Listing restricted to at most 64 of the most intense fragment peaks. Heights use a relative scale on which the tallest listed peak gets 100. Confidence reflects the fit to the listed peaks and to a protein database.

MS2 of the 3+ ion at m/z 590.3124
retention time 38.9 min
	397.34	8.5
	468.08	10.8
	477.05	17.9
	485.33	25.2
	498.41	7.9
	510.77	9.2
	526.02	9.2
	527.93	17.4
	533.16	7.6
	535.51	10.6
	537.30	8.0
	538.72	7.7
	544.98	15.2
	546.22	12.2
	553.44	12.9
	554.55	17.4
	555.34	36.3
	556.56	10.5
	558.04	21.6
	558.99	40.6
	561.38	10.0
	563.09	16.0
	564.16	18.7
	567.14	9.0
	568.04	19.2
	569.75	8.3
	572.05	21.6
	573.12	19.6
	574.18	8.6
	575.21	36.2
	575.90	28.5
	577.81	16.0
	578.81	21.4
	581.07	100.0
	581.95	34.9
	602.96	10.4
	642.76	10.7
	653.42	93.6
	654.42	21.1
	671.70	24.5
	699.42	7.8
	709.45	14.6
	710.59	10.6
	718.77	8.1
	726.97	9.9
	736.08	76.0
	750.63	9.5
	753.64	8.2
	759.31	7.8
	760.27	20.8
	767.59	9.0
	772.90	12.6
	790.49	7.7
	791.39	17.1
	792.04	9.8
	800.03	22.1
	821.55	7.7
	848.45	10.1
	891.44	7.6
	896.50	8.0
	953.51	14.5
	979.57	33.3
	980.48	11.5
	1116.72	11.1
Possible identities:
- [Carbamidomethyl]-LQEHAIVMHPAPVNR - fair
Observed mass: 1767.915 Da
Fragment matches: 485.33 = y4; 653.42 = y6; 790.49 = y7; 510.77 = y9++; 602.96 = y11++; 671.70 = y12++; 736.08 = y13++; 800.03 = y14++; 848.45 = b7; 979.57 = b8; 558.99 = b9++; 654.42 = y6 isotope; 980.48 = b8 isotope

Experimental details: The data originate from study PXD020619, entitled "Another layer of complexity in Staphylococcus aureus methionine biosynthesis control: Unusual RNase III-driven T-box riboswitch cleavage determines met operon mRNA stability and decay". Taxonomy: Staphylococcus aureus subsp. aureus str. Newman. The sample: strain: Newman; material: cells; medium: chemically defined medium without methionine; treatment: methionine addition after methionine deprivation; dose: 10 mM methionine; time: 60 min after methionine addition; method: Orbitrap Elite, label-free. Proteins were cut into peptides with trypsin. Peptides were fragmented with CID. Expect fragment mass errors of up to 0.5 m/z.